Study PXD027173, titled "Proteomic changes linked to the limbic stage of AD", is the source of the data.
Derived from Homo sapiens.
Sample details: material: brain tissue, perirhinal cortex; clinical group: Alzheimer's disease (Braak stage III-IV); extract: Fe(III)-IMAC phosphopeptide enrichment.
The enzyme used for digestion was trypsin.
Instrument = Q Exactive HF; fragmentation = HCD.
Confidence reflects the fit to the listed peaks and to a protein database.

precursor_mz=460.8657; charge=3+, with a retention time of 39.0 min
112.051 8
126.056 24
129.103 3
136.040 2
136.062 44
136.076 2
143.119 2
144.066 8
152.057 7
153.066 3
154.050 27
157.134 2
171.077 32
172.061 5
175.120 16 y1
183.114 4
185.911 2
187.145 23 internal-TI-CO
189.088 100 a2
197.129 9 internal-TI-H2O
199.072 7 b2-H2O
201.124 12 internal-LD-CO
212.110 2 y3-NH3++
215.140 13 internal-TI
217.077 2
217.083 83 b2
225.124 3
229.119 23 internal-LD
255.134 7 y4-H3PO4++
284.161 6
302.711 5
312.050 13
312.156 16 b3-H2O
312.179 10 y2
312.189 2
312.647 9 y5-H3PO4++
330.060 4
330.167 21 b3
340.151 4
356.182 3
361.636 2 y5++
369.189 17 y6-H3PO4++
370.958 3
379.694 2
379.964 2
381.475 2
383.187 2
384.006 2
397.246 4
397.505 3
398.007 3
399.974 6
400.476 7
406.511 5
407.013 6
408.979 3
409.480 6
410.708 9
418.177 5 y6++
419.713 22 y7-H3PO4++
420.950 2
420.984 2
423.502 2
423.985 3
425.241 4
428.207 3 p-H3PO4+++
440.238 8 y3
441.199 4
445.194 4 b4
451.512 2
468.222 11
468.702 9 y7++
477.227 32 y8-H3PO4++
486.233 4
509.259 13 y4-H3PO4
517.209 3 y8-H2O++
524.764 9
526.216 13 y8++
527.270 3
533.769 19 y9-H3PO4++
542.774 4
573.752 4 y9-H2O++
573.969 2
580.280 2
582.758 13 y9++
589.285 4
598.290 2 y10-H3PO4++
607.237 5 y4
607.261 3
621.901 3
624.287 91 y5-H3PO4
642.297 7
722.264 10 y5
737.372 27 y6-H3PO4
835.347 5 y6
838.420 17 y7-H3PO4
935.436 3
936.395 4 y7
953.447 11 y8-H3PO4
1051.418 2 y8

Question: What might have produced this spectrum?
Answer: SELDTIDS[+79.9663]QHR
P(correct): 0.99

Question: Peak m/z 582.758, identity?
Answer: The m/z 582.758 peak is y9++, meaning the last 9 residues (LDTIDSQHR), charge 2+.

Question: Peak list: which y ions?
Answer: y1, y2, y3, y4, y5, y6, y7, y8 and y9.

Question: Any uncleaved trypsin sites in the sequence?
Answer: None present.